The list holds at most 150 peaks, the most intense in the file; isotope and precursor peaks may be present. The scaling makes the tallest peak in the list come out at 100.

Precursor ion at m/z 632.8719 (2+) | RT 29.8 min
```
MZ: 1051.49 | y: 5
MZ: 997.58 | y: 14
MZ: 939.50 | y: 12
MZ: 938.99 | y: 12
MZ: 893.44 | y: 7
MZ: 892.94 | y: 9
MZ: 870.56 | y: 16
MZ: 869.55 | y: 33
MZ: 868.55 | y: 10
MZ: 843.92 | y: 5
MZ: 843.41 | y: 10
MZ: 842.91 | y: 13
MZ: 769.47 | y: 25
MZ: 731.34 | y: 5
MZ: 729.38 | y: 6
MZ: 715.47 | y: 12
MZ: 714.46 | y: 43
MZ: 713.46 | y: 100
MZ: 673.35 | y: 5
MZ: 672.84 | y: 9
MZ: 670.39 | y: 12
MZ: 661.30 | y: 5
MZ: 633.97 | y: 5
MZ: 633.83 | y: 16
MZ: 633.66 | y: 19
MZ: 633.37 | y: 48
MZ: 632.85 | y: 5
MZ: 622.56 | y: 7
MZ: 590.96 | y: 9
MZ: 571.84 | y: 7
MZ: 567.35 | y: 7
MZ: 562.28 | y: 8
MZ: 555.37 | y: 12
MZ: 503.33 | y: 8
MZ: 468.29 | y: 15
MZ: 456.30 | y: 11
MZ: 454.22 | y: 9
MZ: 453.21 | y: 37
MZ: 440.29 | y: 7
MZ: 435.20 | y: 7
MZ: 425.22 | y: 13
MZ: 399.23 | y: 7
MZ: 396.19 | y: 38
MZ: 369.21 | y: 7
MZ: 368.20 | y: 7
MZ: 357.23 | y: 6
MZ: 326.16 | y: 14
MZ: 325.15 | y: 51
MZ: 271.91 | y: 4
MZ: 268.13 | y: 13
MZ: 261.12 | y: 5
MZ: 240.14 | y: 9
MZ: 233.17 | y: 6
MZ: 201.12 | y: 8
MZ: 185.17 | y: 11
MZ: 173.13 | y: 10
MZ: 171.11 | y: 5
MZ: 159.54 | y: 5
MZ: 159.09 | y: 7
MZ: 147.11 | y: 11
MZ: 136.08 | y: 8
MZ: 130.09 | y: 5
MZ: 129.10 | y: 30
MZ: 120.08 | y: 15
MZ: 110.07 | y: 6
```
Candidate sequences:
1) (pyro)-QGVGAGVPLTGVVK	99%
Modified residues: cyclisation to pyroglutamate on the N-terminus | Error: +8.3 ppm | Cleavages seen: 7 of 13 | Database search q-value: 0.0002 | Measured neutral mass: 1263.729 Da | Stretches of unproven order: Q1-V3, P8-L9, T10-V13
Interpreted peaks:
- y1-H2O, 129.10
- y1-NH3, 130.09
- y1, 147.11
- a3, 240.14
- b3, 268.13
- b4, 325.15
- b4 isotope, 326.16
- y7++, 357.23
- a5, 368.20
- b5, 396.19
- a6, 425.22
- b6-H2O, 435.20
- b6, 453.21
- b6 isotope, 454.22
- internal PLTGV, 468.29
- y5, 503.33
- internal PLTGVV, 567.35
- y7, 713.46
- y7 isotope, 714.46
- y7 2nd isotope, 715.47
- y9, 869.55
- y9 isotope, 870.56

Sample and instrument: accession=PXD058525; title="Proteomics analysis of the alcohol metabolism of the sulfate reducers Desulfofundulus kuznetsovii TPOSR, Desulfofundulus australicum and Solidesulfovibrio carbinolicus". Experimental condition: material: cells; genotype: wild type; treatment: electron donor: ethanol; dose: 20 mM; medium: sulfate basal medium with cobalt and vitamin B12; time: mid-exponential phase. Digestion: trypsin. Fragmentation was carried out by HCD, with Orbitrap Exploris 480 as the instrument.